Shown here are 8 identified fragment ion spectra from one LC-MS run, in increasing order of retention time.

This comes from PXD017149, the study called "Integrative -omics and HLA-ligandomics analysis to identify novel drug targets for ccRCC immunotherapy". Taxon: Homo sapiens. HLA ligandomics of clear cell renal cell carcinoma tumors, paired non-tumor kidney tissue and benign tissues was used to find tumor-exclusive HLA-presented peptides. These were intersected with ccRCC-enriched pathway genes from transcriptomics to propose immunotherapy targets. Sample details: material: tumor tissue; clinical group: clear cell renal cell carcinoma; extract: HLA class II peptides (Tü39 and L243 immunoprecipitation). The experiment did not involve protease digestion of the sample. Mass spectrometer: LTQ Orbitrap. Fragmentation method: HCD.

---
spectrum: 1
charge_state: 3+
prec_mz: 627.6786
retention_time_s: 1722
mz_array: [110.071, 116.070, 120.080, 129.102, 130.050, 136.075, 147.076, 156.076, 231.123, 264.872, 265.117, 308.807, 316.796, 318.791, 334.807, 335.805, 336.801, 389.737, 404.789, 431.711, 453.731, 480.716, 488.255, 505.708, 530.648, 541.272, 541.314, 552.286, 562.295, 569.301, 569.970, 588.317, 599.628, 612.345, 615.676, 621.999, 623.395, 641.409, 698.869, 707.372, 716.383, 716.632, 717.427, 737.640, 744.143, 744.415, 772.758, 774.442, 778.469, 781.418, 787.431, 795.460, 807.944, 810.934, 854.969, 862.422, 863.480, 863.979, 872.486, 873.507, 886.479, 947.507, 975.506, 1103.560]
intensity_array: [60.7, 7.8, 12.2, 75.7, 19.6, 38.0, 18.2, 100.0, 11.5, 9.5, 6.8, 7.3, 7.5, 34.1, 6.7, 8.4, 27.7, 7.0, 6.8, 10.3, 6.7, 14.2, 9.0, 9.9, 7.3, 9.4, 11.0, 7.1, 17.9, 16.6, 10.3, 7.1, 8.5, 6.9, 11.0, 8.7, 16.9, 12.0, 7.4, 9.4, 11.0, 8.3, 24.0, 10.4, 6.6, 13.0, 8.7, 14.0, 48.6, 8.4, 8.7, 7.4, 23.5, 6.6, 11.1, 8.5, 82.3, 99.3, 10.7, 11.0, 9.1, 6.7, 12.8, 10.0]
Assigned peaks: 156.076 is y1+; 778.469 is y7+; 389.737 is y7++; 862.422 is b6+; 431.711 is b6++; 975.506 is b7+; 488.255 is b7++; 1103.560 is b8+; 552.286 is b8++; 707.372 is b11++; 863.480 is b14++; 854.969 is b14-NH3++; 265.117 is a2+; 947.507 is a7+; 621.999 is precursor-NH3+++; 623.395 is internal-PGRLAK; 110.071 is imm H; 136.075 is imm Y; 863.979 is b14++ isotope
Rank 1: YEHRIYLQPGRLAKH
Est. probability: 0.90
Mass error: -1.6 ppm; Protein's organism: Homo sapiens

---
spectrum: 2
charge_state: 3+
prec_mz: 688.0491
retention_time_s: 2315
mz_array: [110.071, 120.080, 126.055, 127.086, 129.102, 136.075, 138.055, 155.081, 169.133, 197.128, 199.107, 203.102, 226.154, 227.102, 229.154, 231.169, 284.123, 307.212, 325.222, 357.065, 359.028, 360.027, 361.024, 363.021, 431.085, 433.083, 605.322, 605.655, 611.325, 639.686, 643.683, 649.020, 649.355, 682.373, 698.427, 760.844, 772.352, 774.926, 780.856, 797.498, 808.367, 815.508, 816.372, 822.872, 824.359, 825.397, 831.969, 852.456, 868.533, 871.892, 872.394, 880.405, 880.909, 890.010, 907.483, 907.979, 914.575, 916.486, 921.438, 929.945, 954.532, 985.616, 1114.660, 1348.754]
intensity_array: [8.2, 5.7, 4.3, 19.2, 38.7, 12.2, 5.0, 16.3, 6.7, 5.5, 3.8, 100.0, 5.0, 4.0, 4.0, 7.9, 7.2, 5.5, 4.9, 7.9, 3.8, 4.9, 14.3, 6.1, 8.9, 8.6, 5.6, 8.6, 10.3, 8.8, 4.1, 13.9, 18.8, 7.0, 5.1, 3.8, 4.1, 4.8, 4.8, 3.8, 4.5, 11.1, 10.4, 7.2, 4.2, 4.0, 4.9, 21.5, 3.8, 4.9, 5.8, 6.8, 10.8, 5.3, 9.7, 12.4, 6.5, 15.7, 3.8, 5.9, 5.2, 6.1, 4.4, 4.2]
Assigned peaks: 231.169 is y2+; 815.508 is y7+; 914.575 is y8+; 985.616 is y9+; 1114.660 is y10+; 1348.754 is y12+; 890.010 is y16++; 954.532 is y17++; 155.081 is b2+; 284.123 is b3+; 852.456 is b16++; 916.486 is b17++; 797.498 is y7-H2O+; 907.483 is b17-H2O++; 907.979 is b17-NH3++; 127.086 is a2+; 682.373 is precursor-NH3+++; 136.075 is imm Y
Rank 1: GPESSKKYAEAVTRAKQIV
Est. probability: 0.99
Mass error: +1.8 ppm; Protein's organism: Homo sapiens

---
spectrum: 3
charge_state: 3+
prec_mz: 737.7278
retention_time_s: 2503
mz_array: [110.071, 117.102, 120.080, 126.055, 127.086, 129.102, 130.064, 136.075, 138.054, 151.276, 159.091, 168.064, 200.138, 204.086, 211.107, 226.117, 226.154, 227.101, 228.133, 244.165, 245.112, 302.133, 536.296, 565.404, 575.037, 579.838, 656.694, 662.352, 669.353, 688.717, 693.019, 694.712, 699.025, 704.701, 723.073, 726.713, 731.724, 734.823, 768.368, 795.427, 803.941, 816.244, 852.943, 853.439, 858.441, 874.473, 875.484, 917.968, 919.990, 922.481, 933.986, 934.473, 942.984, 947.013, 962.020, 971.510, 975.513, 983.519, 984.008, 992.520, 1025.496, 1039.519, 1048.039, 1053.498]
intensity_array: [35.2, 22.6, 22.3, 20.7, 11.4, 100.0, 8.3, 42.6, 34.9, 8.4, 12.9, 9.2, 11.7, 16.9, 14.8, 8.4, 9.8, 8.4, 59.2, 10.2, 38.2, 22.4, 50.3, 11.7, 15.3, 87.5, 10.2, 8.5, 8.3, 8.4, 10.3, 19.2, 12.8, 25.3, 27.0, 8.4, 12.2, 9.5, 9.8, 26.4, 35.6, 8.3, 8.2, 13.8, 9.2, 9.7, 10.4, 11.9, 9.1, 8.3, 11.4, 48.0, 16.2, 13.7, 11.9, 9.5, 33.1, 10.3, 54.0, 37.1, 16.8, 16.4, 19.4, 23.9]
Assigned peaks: 245.112 is y2+; 302.133 is y3+; 874.473 is y8+; 579.838 is y10++; 803.941 is y13++; 942.984 is y15++; 992.520 is y16++; 704.701 is y17+++; 228.133 is b2+; 1053.498 is b8+; 669.353 is b10++; 227.101 is y2-H2O+; 795.427 is y13-NH3++; 852.943 is y14-NH3++; 933.986 is y15-H2O++; 934.473 is y15-NH3++; 983.519 is y16-H2O++; 984.008 is y16-NH3++; 1048.039 is y17-NH3++; 211.107 is b2-NH3+; 947.013 is b15-NH3++; 975.513 is b16-NH3++; 200.138 is a2+; 1025.496 is a8+; 731.724 is precursor-H2O+++; 120.080 is imm F; 136.075 is imm Y; 853.439 is y14-NH3++ isotope; 875.484 is y8+ isotope
Rank 1: VQVYDYREKRARVVFGPE
Est. probability: 0.90
Mass error: +0.9 ppm; Protein's organism: Homo sapiens

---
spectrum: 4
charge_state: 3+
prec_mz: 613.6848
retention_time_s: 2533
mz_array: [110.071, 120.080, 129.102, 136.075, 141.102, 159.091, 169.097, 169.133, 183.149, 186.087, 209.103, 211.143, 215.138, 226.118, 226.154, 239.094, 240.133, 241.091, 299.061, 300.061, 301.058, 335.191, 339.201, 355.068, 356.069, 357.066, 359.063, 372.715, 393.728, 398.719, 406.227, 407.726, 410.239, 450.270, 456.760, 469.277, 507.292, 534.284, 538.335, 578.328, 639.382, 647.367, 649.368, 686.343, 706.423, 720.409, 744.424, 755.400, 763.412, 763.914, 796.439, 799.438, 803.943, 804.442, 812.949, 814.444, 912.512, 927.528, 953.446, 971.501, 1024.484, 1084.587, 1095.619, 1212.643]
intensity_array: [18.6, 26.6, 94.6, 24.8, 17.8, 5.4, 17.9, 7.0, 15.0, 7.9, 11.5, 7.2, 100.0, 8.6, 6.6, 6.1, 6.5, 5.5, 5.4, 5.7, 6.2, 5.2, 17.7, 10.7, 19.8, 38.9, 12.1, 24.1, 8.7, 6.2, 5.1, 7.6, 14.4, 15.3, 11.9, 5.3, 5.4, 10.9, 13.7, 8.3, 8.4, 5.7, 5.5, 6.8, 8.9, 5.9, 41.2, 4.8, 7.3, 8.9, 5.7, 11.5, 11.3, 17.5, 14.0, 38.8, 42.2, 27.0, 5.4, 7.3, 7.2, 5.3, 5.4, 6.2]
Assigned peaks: 335.191 is y3+; 406.227 is y4+; 534.284 is y5+; 647.367 is y6+; 744.424 is y7+; 372.715 is y7++; 912.512 is y9+; 456.760 is y9++; 226.154 is b2+; 469.277 is b4+; 814.444 is b7+; 407.726 is b7++; 927.528 is b8+; 1095.619 is b10+; 649.368 is b6-H2O+; 796.439 is b7-H2O+; 398.719 is b7-H2O++; 339.201 is internal-PIQ; 410.239 is internal-APIQ; 507.292 is internal-PAPIQ; 538.335 is internal-PIQAK; 578.328 is internal-PAPIQA; 639.382 is internal-PIQAKT; 120.080 is imm F
Rank 1: KPKDPTFIPAPIQAKTS
Est. probability: 0.99
Mass error: +1.3 ppm; Protein's organism: Homo sapiens

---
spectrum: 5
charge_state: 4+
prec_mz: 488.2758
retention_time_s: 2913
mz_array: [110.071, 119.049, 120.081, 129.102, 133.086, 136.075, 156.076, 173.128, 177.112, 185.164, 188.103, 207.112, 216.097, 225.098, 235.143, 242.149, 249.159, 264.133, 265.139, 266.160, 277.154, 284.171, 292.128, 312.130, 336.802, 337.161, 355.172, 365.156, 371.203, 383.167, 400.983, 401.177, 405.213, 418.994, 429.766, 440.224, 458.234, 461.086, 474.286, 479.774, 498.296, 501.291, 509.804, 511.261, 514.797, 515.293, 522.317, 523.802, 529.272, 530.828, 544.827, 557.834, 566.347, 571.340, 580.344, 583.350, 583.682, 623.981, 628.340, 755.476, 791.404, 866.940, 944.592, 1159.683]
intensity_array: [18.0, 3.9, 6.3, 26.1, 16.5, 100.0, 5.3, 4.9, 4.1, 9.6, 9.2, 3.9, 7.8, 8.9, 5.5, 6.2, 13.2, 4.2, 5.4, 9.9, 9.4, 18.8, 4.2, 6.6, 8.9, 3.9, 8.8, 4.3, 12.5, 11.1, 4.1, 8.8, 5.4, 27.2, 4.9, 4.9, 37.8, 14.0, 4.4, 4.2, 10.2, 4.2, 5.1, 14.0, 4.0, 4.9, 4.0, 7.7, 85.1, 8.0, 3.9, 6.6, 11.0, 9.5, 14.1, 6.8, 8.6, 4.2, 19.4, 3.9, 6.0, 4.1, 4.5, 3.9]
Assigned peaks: 284.171 is y2+; 371.203 is y3+; 458.234 is y4+; 529.272 is y5+; 265.139 is y5++; 628.340 is y6+; 791.404 is y7+; 216.097 is b2+; 544.827 is b9++; 1159.683 is b10+; 580.344 is b10++; 129.102 is y1-H2O+; 266.160 is y2-H2O+; 440.224 is y4-H2O+; 511.261 is y5-H2O+; 479.774 is b8-NH3++; 571.340 is b10-H2O++; 188.103 is a2+; 225.098 is internal-SH; 242.149 is internal-IQ; 249.159 is internal-YL-CO; 264.133 is internal-QY-CO; 277.154 is internal-YL; 292.128 is internal-QY; 312.130 is internal-SSH; 383.167 is internal-ASSH; 405.213 is internal-IQY; 110.071 is imm H; 136.075 is imm Y
Rank 1: NTKKVIQYLAYVASSHK
Est. probability: 0.99
Mass error: +0.3 ppm; Protein's organism: Homo sapiens

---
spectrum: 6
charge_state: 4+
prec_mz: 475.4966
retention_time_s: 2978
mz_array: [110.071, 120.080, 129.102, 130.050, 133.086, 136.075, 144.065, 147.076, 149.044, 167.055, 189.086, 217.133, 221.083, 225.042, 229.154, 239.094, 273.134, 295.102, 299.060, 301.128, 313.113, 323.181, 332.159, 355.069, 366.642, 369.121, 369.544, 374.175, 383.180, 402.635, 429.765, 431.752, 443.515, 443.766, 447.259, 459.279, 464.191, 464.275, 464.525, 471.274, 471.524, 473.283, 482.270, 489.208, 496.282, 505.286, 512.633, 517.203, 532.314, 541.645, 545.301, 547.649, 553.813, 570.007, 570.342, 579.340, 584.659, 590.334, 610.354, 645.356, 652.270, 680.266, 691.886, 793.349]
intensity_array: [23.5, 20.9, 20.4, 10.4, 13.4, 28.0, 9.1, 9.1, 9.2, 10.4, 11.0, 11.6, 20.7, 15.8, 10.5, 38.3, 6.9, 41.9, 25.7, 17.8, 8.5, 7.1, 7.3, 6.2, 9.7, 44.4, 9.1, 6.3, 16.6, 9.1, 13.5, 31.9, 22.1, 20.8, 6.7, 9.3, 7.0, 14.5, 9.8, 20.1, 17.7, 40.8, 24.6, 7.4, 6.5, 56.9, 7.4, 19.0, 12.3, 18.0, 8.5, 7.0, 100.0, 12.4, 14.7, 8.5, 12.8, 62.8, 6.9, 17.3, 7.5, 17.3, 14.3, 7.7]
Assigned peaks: 431.752 is y7++; 505.286 is y8++; 553.813 is y9++; 369.544 is y9+++; 610.354 is y10++; 691.886 is y11++; 517.203 is b4+; 680.266 is b5+; 793.349 is b6+; 645.356 is y5-NH3+; 323.181 is y5-NH3++; 496.282 is y8-H2O++; 545.301 is y9-NH3++; 189.086 is a2+; 489.208 is a4+; 652.270 is a5+; 332.159 is internal-PFS; 464.191 is internal-YHY; 110.071 is imm H; 120.080 is imm F; 136.075 is imm Y
Rank 1: DTYHYLPFSLPHRRP
Est. probability: 0.90
Mass error: -0.8 ppm; Protein's organism: Homo sapiens

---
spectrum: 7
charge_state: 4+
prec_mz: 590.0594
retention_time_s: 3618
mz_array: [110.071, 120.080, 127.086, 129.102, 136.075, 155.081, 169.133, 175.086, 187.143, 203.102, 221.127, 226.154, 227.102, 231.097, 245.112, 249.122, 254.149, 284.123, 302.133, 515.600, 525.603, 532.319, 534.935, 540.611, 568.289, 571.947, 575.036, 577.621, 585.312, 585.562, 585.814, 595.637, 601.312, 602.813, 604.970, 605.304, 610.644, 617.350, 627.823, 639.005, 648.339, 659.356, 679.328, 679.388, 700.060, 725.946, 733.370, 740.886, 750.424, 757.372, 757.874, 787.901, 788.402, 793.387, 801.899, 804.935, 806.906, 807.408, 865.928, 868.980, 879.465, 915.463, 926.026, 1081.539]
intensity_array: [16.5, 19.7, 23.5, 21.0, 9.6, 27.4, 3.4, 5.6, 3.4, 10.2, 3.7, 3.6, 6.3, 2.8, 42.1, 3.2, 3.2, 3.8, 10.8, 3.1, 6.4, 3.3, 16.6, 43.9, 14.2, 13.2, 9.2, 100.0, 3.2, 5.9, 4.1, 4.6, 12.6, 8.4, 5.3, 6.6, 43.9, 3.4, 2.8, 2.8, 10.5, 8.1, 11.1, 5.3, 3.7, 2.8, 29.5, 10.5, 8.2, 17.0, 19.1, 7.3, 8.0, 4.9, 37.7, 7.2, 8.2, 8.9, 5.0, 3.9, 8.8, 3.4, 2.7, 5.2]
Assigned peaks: 245.112 is y2+; 302.133 is y3+; 627.823 is b10++; 733.370 is b12++; 801.899 is b13++; 534.935 is b13+++; 865.928 is b14++; 577.621 is b14+++; 915.463 is b15++; 610.644 is b15+++; 648.339 is b16+++; 227.102 is y2-H2O+; 284.123 is y3-H2O+; 793.387 is b13-NH3++; 127.086 is internal-GP-CO; 155.081 is internal-GP; 110.071 is imm H
Rank 1: GEERPRLWVMPNHQVLLGPE
Est. probability: 0.90
Mass error: -1.1 ppm; Protein's organism: Homo sapiens

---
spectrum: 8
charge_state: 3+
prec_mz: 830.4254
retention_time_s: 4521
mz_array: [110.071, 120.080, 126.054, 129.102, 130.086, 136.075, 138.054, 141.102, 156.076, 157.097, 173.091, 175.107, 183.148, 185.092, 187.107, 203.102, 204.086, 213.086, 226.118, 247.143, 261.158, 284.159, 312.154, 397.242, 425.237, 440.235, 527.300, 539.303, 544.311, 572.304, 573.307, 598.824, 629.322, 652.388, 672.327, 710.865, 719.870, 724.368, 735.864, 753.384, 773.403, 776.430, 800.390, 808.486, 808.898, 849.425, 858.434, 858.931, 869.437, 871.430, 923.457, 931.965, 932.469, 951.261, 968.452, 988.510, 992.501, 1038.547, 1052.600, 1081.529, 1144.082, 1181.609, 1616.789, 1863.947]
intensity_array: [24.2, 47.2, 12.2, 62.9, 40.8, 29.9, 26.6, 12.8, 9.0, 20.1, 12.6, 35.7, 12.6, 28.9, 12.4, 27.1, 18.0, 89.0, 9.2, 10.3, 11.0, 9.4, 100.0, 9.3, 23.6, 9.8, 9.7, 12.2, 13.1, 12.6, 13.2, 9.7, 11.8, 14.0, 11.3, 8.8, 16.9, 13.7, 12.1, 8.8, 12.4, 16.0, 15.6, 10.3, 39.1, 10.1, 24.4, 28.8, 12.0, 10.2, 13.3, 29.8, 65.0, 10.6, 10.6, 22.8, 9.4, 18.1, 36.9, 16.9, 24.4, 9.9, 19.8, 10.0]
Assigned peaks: 871.430 is y9+; 1616.789 is y15+; 808.898 is y15++; 858.434 is y16++; 931.965 is y17++; 988.510 is y18++; 1144.082 is y21++; 203.102 is b2+; 800.390 is y15-NH3++; 849.425 is y16-H2O++; 923.457 is y17-NH3++; 185.092 is b2-H2O+; 175.107 is a2+; 312.154 is internal-PDV; 425.237 is internal-PDVI; 572.304 is internal-PDVIF; 110.071 is imm H; 120.080 is imm F; 858.931 is y16++ isotope; 932.469 is y17++ isotope
Rank 1: TTPDVIFVFGFRTHFGGGKTTGF
Est. probability: 0.90
Mass error: +0.2 ppm; Protein's organism: Homo sapiens